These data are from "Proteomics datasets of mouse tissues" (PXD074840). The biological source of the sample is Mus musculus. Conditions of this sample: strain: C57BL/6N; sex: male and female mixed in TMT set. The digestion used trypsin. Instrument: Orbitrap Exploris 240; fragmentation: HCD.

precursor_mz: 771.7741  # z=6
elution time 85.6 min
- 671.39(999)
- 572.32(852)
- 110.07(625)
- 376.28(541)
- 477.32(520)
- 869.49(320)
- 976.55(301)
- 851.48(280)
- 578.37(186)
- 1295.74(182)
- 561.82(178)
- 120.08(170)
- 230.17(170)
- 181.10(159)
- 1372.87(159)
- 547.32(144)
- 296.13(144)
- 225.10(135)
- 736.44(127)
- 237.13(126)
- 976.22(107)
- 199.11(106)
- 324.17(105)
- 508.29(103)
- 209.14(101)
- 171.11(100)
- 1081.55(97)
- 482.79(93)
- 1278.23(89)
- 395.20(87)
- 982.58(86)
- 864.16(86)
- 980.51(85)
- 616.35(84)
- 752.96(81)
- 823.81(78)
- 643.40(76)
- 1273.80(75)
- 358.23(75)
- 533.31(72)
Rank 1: [TMT6plex]-QVDVPTLTGAFGILASHVPTLQVLRPGLVVVHTEDGTTTK[TMT6plex] - high
PTMs: a TMT 6/10/11-plex tag on the N-terminus and a TMT 6/10/11-plex tag on K40
Molecular formula: C203[13C]8H348N52[15N]2O61
Precursor mass error: +0.2 ppm
Bonds covered: 12 of 39
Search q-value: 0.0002
Protein: ATP synthase F(1) complex subunit delta, mitochondrial (Atp5f1d, Q9D3D9)
Residues: 57-96
Explained peaks: {"imm H": 110.07, "imm F": 120.08, "internal GI": 171.11, "internal PT-H2O": 181.10, "internal PT": 199.11, "internal HV-CO": 209.14, "internal SH": 225.10, "tag ion": 230.17, "internal HV": 237.13, "internal ASH": 296.13, "internal SHV": 324.17, "b1": 358.23, "y1": 376.28, "internal ASHV": 395.20, "y2": 477.32, "b3": 572.32, "y3": 578.37, "a4": 643.40, "b4": 671.39, "y5": 736.44, "y22+++": 864.16, "b6": 869.49, "y7": 980.51, "b7": 982.58, "y8": 1081.55, "y22++": 1295.74}